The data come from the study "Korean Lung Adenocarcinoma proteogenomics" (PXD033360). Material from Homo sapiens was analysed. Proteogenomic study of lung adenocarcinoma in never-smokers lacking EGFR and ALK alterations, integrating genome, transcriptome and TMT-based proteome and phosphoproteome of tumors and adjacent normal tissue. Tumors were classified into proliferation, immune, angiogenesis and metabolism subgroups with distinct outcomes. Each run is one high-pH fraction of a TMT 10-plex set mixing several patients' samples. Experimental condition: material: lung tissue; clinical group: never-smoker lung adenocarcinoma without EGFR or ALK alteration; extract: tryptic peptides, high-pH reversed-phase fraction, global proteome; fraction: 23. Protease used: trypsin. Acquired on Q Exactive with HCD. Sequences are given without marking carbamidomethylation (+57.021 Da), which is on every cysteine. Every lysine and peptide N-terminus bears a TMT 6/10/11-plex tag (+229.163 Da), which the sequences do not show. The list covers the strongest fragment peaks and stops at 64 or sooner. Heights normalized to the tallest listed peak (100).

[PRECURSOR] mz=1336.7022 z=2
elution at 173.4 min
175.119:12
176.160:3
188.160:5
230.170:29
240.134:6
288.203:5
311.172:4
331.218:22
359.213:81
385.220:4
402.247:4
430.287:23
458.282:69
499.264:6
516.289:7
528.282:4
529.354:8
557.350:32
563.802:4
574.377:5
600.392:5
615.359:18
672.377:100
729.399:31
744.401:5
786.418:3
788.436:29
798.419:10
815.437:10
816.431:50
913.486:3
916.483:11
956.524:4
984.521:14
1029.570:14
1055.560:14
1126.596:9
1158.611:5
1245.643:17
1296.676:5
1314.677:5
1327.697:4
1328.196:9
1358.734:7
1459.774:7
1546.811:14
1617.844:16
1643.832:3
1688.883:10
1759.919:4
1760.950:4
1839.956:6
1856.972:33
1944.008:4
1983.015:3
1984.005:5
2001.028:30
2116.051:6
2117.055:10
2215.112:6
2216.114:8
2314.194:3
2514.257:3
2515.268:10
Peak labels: 672.377: b4; 359.213: b1; 458.282: b2; 816.431: b6; 1856.972: y18; 557.350: b3; 729.399: b5; 2001.028: y20; 788.436: a6; 230.170: whole tag; 430.287: a2; 331.218: a1; 615.359: y5; 1245.643: y11; 1617.844: y15; 984.521: b8; 1546.811: y14; 1055.560: b9; 1029.570: y9; 175.119: y1; 916.483: y8; 798.419: b6-H2O; 1688.883: y16; 2117.055: y21 M+1; 815.437: y7; 1126.596: b10; 1328.196: parent-NH3^2; 2216.114: y22 M+1; 529.354: a3; 1459.774: y13; 1358.734: y12; 516.289: y4; 2116.051: y21; 240.134: int(PAA); 1839.956: b17-H2O; 499.264: y4-NH3; 2215.112: y22; 1296.676: b12-H2O; 744.401: y6; 1984.005: y20-NH3; 1158.611: y10; 288.203: y2; 1314.677: b12; 402.247: y3; 385.220: y3-NH3; 1327.697: parent-H2O^2; 956.524: a8; 311.172: int(PAAA); 1944.008: y19; 1759.919: y17; 913.486: b7; 2314.194: y23; 1983.015: y20-H2O; 1643.832: b15
Proposed sequence: EVVDGSPAAASTISEITAEVNNLR
ID confidence: firm, 99%
Calculated mass: 2671.3867 Da
Cleavages seen: 23 of 23
Protein: Villin-like protein (VILL, O15195)
Position in protein: 718-741
Organism: Homo sapiens
Order taken from the database: none